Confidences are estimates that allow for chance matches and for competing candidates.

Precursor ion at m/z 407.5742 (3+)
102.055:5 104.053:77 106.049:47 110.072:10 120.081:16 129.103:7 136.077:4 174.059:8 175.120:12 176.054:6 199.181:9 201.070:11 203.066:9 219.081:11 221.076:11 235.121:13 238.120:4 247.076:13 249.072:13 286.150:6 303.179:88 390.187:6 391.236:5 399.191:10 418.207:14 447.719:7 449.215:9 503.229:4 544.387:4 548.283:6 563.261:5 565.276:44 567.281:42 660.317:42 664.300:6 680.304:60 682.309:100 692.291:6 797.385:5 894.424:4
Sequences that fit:
1. RYEVEGLVKK - fairly high
Mods: none | Formula: C55H93N15O16 | Theoretical neutral mass: 1219.6925 Da | Cleavages seen: 3 of 9 | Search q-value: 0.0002
Labelled peaks:
* 449.215 = b3
* 129.103 = y1-H2O
* 548.283 = b4
* 102.055 = immonium E
* 136.077 = immonium Y
* 544.387 = y5

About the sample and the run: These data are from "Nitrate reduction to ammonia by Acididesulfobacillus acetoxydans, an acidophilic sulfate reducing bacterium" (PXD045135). The sample is from Acididesulfobacillus acetoxydans. Protein cleavage by trypsin. Instrument: Orbitrap Exploris 480, HCD.